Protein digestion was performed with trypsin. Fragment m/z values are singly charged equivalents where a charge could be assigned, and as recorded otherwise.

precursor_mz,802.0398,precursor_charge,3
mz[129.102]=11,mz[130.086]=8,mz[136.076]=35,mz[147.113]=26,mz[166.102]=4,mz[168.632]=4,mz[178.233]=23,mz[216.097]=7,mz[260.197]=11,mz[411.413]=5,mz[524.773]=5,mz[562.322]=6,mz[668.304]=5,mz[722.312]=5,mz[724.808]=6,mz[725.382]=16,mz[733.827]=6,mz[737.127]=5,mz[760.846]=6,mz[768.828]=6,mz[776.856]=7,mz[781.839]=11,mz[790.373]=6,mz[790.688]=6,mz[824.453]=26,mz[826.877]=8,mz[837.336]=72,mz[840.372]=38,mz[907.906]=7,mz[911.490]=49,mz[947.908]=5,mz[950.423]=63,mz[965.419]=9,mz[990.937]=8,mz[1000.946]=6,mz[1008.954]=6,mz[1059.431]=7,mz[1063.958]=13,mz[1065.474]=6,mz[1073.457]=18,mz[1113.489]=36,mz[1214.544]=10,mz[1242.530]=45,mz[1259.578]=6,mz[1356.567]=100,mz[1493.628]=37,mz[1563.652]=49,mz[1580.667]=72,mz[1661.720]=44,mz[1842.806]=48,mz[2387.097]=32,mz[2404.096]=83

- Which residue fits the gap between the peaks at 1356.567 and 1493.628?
  The spacing comes out at 137.061. That corresponds to histidine (H), residue mass 137.059.

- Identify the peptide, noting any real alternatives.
  DSYRAEDLYENHSVYSSQIK - very high, 99%

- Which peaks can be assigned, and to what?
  {"y1-H2O": 129.102, "y1-NH3": 130.086, "imm Y": 136.076, "y1": 147.113, "SQ internal": 216.097, "y2": 260.197, "y9 2+": 524.773, "y5": 562.322, "b6": 722.312, "y6": 725.382, "b13-H2O 2+": 781.839, "y7": 824.453, "b7": 837.336, "b14 2+": 840.372, "y8": 911.490, "b8": 950.423, "b16 2+": 965.419, "b18-H2O 2+": 1063.958, "b9": 1113.489, "b10": 1242.530, "b11": 1356.567, "b12": 1493.628, "b13-NH3": 1563.652, "b13": 1580.667, "b14-H2O": 1661.720, "b15": 1842.806, "prec": 2404.096}